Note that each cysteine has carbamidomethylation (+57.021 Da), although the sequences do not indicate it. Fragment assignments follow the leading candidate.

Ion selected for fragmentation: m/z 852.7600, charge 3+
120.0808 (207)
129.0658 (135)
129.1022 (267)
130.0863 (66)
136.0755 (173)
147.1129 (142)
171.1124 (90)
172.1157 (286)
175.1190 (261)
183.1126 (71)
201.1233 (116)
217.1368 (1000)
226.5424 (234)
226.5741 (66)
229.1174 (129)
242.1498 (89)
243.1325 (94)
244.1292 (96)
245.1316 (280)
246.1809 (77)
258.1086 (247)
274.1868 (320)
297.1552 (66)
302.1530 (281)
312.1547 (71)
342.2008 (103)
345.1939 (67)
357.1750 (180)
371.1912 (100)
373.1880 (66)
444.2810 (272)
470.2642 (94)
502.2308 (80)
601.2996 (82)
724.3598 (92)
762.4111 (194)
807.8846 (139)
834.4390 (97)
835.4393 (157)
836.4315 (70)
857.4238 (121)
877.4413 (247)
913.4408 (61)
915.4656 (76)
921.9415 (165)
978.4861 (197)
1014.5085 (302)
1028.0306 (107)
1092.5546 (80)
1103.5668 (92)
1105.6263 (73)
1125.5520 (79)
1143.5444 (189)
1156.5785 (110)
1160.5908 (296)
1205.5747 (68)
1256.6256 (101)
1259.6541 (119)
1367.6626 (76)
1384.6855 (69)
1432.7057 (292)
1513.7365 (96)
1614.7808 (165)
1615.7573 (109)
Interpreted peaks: 147.1129 y1+; 246.1809 y2+; 444.2810 y4+; 762.4111 y7+; 877.4413 y8+; 1014.5085 y9+; 1143.5444 y10+; 1256.6256 y11+; 1384.6855 y12+; 1513.7365 y13+; 1614.7808 y14+; 807.8846 y14++; 857.4238 y15++; 921.9415 y16++; 978.4861 y17++; 1028.0306 y18++; 1092.5546 y19++; 1156.5785 y21++; 245.1316 b2+; 302.1530 b3+; 373.1880 b4+; 502.2308 b5+; 601.2996 b6+; 1205.5747 b22++; 129.1022 y1-H2O+; 130.0863 y1-NH3+; 1367.6626 y12-NH3+; 913.4408 y16-NH3++; 217.1368 a2+; 345.1939 a4+; 129.0658 int GA; 171.1124 int LG; 183.1126 int VT-H2O; 201.1233 int VT; 229.1174 int EV; 242.1498 int QI; 243.1325 int IE; 258.1086 int EQ; 342.2008 int EVI; 357.1750 int GAEV; 371.1912 int EQI; 120.0808 F immonium
Likeliest peptide: MLGAEVIEVTEQIEHN[+0.9840]GNFPTVK (confidence 0.98)
Theoretical neutral mass: 2555.2578 Da; Mass error: +0.2 ppm; Share of listed intensity explained: 68%; Bonds covered: 18 of 22; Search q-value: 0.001; Organism: Fervidobacterium pennivorans; Neutral mass: 2555.258 Da

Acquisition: Organism(s): Fervidobacterium pennivorans DSM 9078. Recorded for this sample: strain: DSM 9078; genome: CP003260. Cleavage enzyme: trypsin. Which instrument? Orbitrap Exploris 480.